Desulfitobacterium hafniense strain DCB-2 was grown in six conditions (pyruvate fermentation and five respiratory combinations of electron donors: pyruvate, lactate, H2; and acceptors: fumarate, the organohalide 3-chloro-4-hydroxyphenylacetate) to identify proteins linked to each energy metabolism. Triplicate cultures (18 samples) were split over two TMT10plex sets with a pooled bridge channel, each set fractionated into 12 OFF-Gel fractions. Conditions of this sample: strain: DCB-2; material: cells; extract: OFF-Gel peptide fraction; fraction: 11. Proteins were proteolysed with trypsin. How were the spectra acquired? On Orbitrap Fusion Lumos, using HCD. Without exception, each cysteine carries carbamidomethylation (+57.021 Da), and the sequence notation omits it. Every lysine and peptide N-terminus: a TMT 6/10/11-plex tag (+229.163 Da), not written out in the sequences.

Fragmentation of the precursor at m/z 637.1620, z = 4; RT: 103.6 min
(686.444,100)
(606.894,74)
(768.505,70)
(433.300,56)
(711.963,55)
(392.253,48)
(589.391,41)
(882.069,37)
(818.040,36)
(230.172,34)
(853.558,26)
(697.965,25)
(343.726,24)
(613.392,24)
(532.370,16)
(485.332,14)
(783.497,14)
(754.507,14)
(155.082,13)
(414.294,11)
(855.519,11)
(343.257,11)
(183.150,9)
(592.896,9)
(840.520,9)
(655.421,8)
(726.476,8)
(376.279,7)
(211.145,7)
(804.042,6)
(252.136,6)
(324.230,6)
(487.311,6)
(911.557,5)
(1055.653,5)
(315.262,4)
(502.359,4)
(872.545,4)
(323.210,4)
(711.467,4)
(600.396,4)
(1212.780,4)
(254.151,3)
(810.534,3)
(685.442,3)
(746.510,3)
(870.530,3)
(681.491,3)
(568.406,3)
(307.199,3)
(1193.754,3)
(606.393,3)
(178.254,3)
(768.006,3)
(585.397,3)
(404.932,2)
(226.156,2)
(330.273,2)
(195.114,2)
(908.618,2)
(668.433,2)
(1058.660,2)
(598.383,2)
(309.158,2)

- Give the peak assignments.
  376.279 [y1] | 433.300 [y2] | 532.370 [y3] | 589.391 [y4] | 686.444 [y5] | 343.726 [y5++] | 783.497 [y6] | 392.253 [y6++] | 840.520 [y7] | 911.557 [y8] | 343.257 [b1] | 414.294 [b2] | 485.332 [b3] | 613.392 [b4] | 726.476 [b5] | 855.519 [b6] | 1212.780 [b7] | 606.894 [b7++] | 655.421 [b8++] | 711.963 [b9++] | 768.505 [b10++] | 818.040 [b11++] | 853.558 [b12++] | 882.069 [b13++] | 598.383 [b7-NH3++] | 315.262 [a1] | 585.397 [a4] | 155.082 [internal GP] | 183.150 [internal PI-CO] | 195.114 [internal PP] | 211.145 [internal PI] | 252.136 [internal GPP] | 254.151 [internal PGV] | 309.158 [internal GPPG] | 324.230 [internal PIL] | 487.311 [internal EK] | 568.406 [internal KPI] | 600.396 [internal LEK] | 681.491 [internal KPIL] | 230.172 [whole tag]

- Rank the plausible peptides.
  LAAQLEKPILVAGPPGVGK
Probability: 0.99